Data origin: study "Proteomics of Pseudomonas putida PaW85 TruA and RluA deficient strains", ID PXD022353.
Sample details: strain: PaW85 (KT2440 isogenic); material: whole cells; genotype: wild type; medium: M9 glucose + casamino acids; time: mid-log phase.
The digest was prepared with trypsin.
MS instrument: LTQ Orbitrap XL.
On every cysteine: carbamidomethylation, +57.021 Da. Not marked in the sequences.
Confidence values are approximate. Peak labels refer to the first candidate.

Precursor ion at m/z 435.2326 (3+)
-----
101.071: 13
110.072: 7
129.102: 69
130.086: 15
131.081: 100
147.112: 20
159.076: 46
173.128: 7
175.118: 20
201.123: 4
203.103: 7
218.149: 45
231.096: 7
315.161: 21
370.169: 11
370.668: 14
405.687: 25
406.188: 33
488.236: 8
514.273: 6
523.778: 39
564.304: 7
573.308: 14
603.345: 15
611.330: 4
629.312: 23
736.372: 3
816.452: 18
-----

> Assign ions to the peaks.
y1 +K = 147.112 | y2 +A = 218.149 | y6 = 603.345 | y8 +NV = 816.452 | y10 2+ +TE = 523.778 | y11 2+ +V = 573.308 | b2 +SA = 159.076 | b5 +VTE = 488.236 | y1-H2O = 129.102 | y1-NH3 = 130.086 | y2-NH3 = 201.123 | y3-H2O = 315.161 | y11-H2O 2+ = 564.304 | a2 = 131.081 | int. TE-CO = 203.103 | int. TE = 231.096

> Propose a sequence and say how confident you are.
SAVTENVAKADAK (near certain, 99%)